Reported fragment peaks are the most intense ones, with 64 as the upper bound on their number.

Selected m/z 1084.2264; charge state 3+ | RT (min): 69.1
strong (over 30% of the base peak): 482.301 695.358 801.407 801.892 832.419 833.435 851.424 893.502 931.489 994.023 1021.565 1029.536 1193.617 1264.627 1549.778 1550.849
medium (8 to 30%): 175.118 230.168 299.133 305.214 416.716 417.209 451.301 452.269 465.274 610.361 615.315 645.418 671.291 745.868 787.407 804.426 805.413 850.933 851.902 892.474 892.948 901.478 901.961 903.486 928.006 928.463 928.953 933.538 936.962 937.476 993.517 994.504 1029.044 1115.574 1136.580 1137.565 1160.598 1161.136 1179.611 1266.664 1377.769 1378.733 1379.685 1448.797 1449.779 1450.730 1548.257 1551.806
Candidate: [TMTpro]-FGGEHVPNSPFQ[Deamidated]VTALAGDQPSVQPPLR
How sure: favoured, 65%
Other candidates: [TMTpro]-FGGEHVPNSPFQVTALAGDQPSVQPPLR isolated at M+1, outside chance, 20%; [TMTpro]-FGGEHVPN[Deamidated]SPFQVTALAGDQPSVQPPLR, outside chance, 5%
Protein match: Filamin-A (FLNA, P21333) | Protein's organism: Homo sapiens
Ion assignments (top candidate):
ion	m/z
y1	175.12
int PNS	299.13
tag ion	305.21
b5^2+	416.72
y4-17	465.27
y4	482.30
y5	610.36
b9^2+	615.32
b4	695.36
b12^2+	801.89
a5	804.43
b5	832.42
b13^2+	851.42
b14-18^2+	892.95
b14^2+	901.96
b15-18^2+	928.46
b15-17^2+	928.95
b6	931.49
b15^2+	937.48
b16^2+	994.02
y9	1021.57
b17^2+	1029.54
b19^2+	1115.57
y22^2+	1160.60
b20^2+	1179.61
y11	1193.62
y13	1377.77
y14	1448.80

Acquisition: Organisms in this study: Homo sapiens and Bos taurus. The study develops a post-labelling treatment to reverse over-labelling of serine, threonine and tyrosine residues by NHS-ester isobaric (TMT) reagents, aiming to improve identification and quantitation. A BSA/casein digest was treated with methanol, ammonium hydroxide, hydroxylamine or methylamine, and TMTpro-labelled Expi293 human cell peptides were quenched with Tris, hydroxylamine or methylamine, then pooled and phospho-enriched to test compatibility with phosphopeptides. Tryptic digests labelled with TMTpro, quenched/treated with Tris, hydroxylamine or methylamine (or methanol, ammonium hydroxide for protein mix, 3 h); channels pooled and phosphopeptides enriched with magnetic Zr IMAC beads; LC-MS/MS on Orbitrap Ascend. Recorded for this sample: strain: Expi293; material: cell line tryptic peptides; treatment: Tris quench. Enzyme used for proteolysis: trypsin. Run on Orbitrap Ascend, fragmented with HCD.